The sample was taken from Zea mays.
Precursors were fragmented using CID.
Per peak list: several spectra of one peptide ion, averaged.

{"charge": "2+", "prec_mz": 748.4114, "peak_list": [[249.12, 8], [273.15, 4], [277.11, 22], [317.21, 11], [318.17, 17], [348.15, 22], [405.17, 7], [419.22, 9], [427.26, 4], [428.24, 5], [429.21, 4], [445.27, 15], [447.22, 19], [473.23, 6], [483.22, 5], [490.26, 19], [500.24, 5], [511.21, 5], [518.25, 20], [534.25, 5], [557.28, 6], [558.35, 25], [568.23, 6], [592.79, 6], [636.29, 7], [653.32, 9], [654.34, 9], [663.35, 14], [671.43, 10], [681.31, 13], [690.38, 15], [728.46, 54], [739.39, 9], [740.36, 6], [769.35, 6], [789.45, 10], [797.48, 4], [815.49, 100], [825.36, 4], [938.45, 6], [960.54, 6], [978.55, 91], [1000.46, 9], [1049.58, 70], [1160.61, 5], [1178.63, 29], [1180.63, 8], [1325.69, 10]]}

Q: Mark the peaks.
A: {"317.21": "y(3)", "445.27": "y(4)", "558.35": "y(5)", "671.43": "y(6)", "728.46": "y(7)", "815.49": "y(8)", "978.55": "y(9)", "1049.58": "y(10)", "1178.63": "y(11)", "1325.69": "y(12)", "663.35": "y(12)^2", "318.17": "b(3)", "447.22": "b(4)", "518.25": "b(5)", "681.31": "b(6)", "825.36": "b(8)", "938.45": "b(9)", "427.26": "y(4)-H2O", "428.24": "y(4)-NH3", "797.48": "y(8)-H2O", "960.54": "y(9)-H2O", "1160.61": "y(11)-H2O", "654.34": "y(12)-H2O^2", "429.21": "b(4)-H2O", "500.24": "b(5)-H2O", "419.22": "a(4)", "490.26": "a(5)", "653.32": "a(6)", "739.39": "precursor-H2O^2", "249.12": "int. FE-CO", "277.11": "int. FE", "348.15": "int. FEA", "511.21": "int. FEAY"}

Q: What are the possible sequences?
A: GIFEAYSGILQGIK
Probability: 99%

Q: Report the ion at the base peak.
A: Peak at m/z 815.49, assigned y(8): the last 8 residues (SGILQGIK), charge 1+.

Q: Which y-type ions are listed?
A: y3, y4, y5, y6, y7, y8, y9, y10, y11 and y12.